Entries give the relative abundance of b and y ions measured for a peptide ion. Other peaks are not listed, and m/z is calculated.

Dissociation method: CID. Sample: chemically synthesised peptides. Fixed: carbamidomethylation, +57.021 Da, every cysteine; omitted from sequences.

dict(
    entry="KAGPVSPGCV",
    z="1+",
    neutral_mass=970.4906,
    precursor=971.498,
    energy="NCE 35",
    mz=np.array([278.117, 335.138, 354.214, 432.191, 453.282, 519.223, 540.314, 637.367, 694.388, 715.344, 772.366, 843.403, 854.419]),
    intensity=np.array([30, 40, 10, 909, 320, 539, 999, 110, 120, 370, 899, 360, 480]),
    label=["y2", "y3", "b4", "y4", "b5", "y5", "b6", "b7", "b8", "y7", "y8", "y9", "b9"]
)

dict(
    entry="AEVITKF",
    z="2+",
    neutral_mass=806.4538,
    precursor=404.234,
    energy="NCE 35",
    mz=np.array([166.086, 201.087, 254.660, 294.181, 300.155, 304.194, 321.695, 368.716, 395.229, 413.239, 508.313, 514.287, 607.381, 642.382, 736.424]),
    intensity=np.array([659, 569, 20, 60, 340, 70, 230, 20, 390, 110, 539, 230, 999, 899, 10]),
    label=["y1", "b2", "y4++", "y2", "b3", "y5++", "b6++", "y6++", "y3", "b4", "y4", "b5", "y5", "b6", "y6"]
)

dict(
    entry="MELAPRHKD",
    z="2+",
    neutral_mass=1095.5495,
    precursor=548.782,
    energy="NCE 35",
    mz=np.array([261.090, 262.140, 326.680, 362.198, 374.174, 399.199, 418.741, 445.212, 482.263, 483.262, 542.264, 652.353, 698.365, 723.390, 835.424, 836.474, 965.516]),
    intensity=np.array([320, 70, 20, 30, 260, 50, 350, 130, 999, 70, 20, 589, 40, 200, 80, 260, 20]),
    label=["b2", "y2", "y5++", "y6++", "b3", "y3", "y7++", "b4", "b8++", "y8++", "b5", "y5", "b6", "y6", "b7", "y7", "y8"]
)

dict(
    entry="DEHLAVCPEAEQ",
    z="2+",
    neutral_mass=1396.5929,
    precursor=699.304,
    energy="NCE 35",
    mz=np.array([245.077, 276.119, 333.166, 347.156, 382.136, 413.182, 476.199, 495.220, 526.229, 561.748, 566.257, 573.251, 577.269, 626.269, 641.790, 665.325, 733.282, 825.356, 832.351, 903.388, 922.409, 1016.472, 1051.451, 1122.488, 1153.531, 1251.531, 1282.573]),
    intensity=np.array([30, 80, 10, 60, 40, 10, 30, 100, 40, 110, 180, 969, 100, 809, 380, 949, 999, 989, 120, 180, 40, 60, 240, 500, 60, 829, 20]),
    label=["b2", "y2", "b6++", "y3", "b3", "b7++", "y4", "b4", "b9++", "b10++", "b5", "y5", "y10++", "b11++", "y11++", "b6", "y6", "b7", "y7", "y8", "b8", "y9", "b9", "b10", "y10", "b11", "y11"]
)

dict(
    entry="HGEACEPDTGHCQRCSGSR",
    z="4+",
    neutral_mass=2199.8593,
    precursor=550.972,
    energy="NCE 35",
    mz=np.array([195.088, 278.103, 324.130, 342.624, 361.672, 383.166, 395.167, 402.173, 425.701, 435.856, 499.188, 505.716, 506.549, 527.698, 555.198, 566.235, 574.246, 596.228, 602.757, 626.586, 653.280, 669.600, 676.243, 684.241, 688.607, 710.794, 759.320, 823.842, 896.320, 939.375]),
    intensity=np.array([20, 20, 30, 20, 10, 120, 90, 30, 20, 450, 10, 80, 999, 20, 50, 10, 90, 10, 180, 40, 300, 30, 20, 340, 70, 150, 769, 50, 80, 10]),
    label=["b2", "b5++", "b3", "b6++", "y6++", "y9+++", "b4", "y10+++", "y7++", "y11+++", "b9++", "y8++", "y13+++", "b10++", "b5", "y5", "y9++", "b11++", "y10++", "y16+++", "y11++", "y17+++", "b12++", "b6", "y18+++", "y12++", "y13++", "y14++", "b8", "y16++"]
)